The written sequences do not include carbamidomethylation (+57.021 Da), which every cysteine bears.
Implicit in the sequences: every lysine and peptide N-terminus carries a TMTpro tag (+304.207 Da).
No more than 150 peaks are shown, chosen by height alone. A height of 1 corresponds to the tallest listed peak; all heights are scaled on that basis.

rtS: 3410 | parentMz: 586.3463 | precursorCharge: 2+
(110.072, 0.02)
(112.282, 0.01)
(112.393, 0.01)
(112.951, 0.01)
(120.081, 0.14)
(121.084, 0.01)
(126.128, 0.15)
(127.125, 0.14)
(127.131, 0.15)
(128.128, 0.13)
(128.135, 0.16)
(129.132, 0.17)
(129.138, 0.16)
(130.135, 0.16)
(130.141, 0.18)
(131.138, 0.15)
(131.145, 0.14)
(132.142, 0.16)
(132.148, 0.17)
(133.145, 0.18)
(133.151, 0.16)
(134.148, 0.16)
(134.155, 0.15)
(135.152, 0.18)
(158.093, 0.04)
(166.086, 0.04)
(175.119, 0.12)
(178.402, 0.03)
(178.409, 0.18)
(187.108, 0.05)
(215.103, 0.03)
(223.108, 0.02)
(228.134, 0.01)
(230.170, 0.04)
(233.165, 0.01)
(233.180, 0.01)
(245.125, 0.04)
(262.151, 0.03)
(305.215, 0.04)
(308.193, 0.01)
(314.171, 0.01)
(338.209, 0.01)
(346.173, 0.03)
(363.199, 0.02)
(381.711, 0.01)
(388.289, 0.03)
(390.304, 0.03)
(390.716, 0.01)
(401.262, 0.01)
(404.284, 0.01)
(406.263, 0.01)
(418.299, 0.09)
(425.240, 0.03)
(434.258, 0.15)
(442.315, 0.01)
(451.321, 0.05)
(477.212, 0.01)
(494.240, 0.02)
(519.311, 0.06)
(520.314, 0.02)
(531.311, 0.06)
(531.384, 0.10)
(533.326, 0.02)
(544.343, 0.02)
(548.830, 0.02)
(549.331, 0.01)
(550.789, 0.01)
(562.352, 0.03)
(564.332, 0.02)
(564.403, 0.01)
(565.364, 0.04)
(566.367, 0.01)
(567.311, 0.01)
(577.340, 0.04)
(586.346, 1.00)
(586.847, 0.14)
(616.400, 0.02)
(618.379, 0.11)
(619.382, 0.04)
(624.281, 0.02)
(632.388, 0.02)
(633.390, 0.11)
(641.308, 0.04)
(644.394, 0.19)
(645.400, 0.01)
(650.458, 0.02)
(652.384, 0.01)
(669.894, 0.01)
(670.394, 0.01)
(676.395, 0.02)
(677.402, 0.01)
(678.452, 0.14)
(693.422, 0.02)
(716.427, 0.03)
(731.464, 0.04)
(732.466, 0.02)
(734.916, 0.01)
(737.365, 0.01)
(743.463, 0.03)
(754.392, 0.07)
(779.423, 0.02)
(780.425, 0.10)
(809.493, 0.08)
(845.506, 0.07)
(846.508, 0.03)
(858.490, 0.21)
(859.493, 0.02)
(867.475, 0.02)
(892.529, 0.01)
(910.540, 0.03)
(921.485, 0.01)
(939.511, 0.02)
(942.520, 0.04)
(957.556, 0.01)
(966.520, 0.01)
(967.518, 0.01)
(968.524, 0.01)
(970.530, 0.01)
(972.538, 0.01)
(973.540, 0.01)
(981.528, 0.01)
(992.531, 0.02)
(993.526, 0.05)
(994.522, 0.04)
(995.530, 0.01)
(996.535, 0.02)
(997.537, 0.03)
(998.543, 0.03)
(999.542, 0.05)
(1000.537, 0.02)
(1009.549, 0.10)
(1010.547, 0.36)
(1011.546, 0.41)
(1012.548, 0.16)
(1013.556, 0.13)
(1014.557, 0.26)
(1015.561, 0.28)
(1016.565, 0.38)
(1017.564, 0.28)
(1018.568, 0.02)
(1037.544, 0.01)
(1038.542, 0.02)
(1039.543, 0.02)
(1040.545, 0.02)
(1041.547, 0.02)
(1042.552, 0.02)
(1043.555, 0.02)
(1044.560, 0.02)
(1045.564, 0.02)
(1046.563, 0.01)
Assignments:
- y1 +R, 175.119
- y2 +S, 262.151
- y3 +T, 363.199
- y4 +M, 494.240
- y5 +F, 641.308
- y6 +L, 754.392
- b1 +L, 418.299
- b2 +L, 531.384
- b3 +F, 678.452
- b4 +M, 809.493
- b5 +T, 910.540
- y1-NH3, 158.093
- y2-NH3, 245.125
- y3-NH3, 346.173
- y4-NH3, 477.212
- y5-NH3, 624.281
- y6-NH3, 737.365
- b5-H2O, 892.529
- a1, 390.304
- a3, 650.458
- precursor-H2O^2, 577.340
- precursor^2, 586.346
- Imm-F, 120.081
- intact tag, 305.215
- reporter ion, 126.128
- reporter ion, 127.125
- reporter ion, 127.131
- reporter ion, 128.128
- reporter ion, 128.135
- reporter ion, 129.132
- reporter ion, 129.138
- reporter ion, 130.135
- reporter ion, 130.141
- reporter ion, 131.138
- reporter ion, 131.145
- reporter ion, 132.142
- reporter ion, 132.148
- reporter ion, 133.145
- reporter ion, 133.151
- reporter ion, 134.148
- reporter ion, 134.155
- reporter ion, 135.152
- Imm-F isotope, 121.084
- precursor^2 isotope, 586.847
Peptide call: LLFMTSR
How sure: very high
Monoisotopic mass: 1170.6756 Da
Precursor mass error: +2.1 ppm
Explained intensity: 49%
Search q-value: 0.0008

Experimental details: The sample material stems from Homo sapiens. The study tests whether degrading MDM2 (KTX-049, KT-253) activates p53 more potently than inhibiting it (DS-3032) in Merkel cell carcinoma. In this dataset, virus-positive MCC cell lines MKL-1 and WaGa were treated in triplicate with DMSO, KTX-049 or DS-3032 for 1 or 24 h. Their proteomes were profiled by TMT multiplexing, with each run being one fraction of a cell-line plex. Protease for the digest: trypsin. Tandem mass spectra were obtained on Orbitrap Fusion Lumos by means of HCD fragmentation.